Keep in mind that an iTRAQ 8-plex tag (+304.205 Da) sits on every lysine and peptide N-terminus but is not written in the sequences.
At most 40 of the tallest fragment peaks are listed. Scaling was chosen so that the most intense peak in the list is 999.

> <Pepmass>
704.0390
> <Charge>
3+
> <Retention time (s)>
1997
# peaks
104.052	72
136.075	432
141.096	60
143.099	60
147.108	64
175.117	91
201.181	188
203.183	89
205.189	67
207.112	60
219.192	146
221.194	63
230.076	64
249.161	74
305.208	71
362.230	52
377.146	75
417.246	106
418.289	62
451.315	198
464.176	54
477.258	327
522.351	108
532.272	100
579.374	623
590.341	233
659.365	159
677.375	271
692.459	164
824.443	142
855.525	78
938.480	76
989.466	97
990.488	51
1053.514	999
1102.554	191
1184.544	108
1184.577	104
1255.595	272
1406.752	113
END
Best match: GDLSFNDMAYLGAK - confident, 99%
PTMs: only the fixed ones
Mass error: -3.5 ppm
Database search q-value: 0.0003
Protein match: ABC transporter substrate-binding protein (TEU_08830, A0A097QVC5)
Residues: 277-290
Taxon: Thermococcus eurythermalis
Order taken from the database: none
Fragment matches: 104.052 [M immonium], 136.075 [Y immonium], 230.076 [ND internal], 305.208 [cleaved tag], 362.230 [b1], 377.146 [FND internal], 451.315 [y1], 464.176 [SFND internal], 477.258 [b2], 522.351 [y2], 579.374 [y3], 590.341 [b3], 659.365 [b4-H2O], 677.375 [b4], 692.459 [y4], 824.443 [b5], 855.525 [y5], 938.480 [b6], 1053.514 [b7], 1184.544 [b8], 1255.595 [b9]

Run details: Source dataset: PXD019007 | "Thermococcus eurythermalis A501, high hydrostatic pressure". Species of origin: Thermococcus eurythermalis. Quantitative proteomics of the hyperthermophilic, piezophilic archaeon Thermococcus eurythermalis A501 under extreme stresses, here high hydrostatic pressure. Cells grown at 40 MPa (at 85°C and 95°C) were compared with the optimal condition (85°C, pH 7, 2.3% NaCl, 10 MPa), using quadruplicate cultures and 8-plex iTRAQ labelling. Experimental condition: strain: A501; material: cells; medium: Thermococcales rich medium; genome: CP008887-CP008888. Protease: trypsin. Mass spectrometer used: TripleTOF 5600.